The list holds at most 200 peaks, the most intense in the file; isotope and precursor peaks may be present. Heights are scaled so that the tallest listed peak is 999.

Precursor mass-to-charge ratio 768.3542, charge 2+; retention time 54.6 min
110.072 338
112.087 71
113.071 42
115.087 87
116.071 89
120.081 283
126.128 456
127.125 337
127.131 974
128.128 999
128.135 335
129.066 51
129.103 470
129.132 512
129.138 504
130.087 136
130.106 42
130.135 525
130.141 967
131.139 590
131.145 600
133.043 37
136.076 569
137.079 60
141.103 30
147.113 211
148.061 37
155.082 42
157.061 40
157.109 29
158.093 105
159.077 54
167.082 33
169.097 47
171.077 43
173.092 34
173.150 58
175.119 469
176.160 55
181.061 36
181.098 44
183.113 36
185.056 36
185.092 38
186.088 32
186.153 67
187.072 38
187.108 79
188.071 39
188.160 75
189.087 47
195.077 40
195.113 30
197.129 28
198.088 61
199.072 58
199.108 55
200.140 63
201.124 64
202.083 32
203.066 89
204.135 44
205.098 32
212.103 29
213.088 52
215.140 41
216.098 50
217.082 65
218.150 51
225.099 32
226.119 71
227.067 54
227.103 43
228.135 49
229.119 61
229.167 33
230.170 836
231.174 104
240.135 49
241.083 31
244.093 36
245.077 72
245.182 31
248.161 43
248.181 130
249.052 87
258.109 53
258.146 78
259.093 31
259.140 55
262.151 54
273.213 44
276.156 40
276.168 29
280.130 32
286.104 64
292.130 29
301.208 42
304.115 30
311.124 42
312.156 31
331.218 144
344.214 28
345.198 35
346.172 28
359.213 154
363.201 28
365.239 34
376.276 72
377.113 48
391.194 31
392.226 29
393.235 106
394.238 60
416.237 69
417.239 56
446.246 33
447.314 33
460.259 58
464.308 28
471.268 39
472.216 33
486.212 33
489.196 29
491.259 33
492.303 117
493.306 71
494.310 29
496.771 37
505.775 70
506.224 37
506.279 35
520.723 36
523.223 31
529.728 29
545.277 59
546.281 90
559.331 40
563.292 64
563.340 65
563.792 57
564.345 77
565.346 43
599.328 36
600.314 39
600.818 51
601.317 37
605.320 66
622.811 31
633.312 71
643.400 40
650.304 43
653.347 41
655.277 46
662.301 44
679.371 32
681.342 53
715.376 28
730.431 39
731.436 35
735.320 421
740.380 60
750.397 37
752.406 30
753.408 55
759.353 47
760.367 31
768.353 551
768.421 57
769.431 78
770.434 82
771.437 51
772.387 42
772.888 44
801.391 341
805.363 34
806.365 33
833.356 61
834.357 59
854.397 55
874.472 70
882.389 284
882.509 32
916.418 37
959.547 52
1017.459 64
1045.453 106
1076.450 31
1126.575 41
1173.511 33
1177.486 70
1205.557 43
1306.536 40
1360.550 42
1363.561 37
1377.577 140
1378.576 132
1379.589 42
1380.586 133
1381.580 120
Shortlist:
1. [+229.1629]-ETC[+57.0215]DFYQSTR (confidence 0.99)
Chemical formula: C62[13C]4H99N16[15N]O23S
Mass error: +0.9 ppm
Intensity explained: 57%
Cleavages seen: 9 of 9
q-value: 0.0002
Order not shown by the fragments: none
Fragment assignments: imm. R-17 112.087; imm. F 120.081; reporter ion 126.128; reporter ion 127.125; reporter ion 127.131; reporter ion 128.128; reporter ion 128.135; reporter ion 129.132; reporter ion 129.138; reporter ion 130.135; reporter ion 130.141; reporter ion 131.139; reporter ion 131.145; imm. C(cam) 133.043; imm. Y 136.076; imm. Y M+1 137.079; y1-18 157.109; y1-17 158.093; y1 175.119; cleaved tag 230.170; cleaved tag M+1 231.174; y2-17 259.140; y2 276.168; a1 331.218; y3-17 346.172; b1 359.213; y3 363.201; TC[+57.0215]D internal 377.113; b2 460.259; y4 491.259; y8-18^2 529.728; b4 735.320; precursor-18^2 759.353; precursor^2 768.353; y6 801.391; a5 854.397; b5 882.389; y7 916.418; a6 1017.459; b6 1045.453; y8 1076.450; b7 1173.511; y9 1177.486

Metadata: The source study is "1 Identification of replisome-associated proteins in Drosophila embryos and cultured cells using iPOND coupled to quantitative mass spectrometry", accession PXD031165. Taxonomy: Drosophila melanogaster. Sample details: extract: iPOND streptavidin pull-down of EdU-labelled nascent chromatin; multiplexed conditions: EdU pulse and thymidine chase replicates. Digestion enzyme: trypsin. Fragmentation technique: HCD.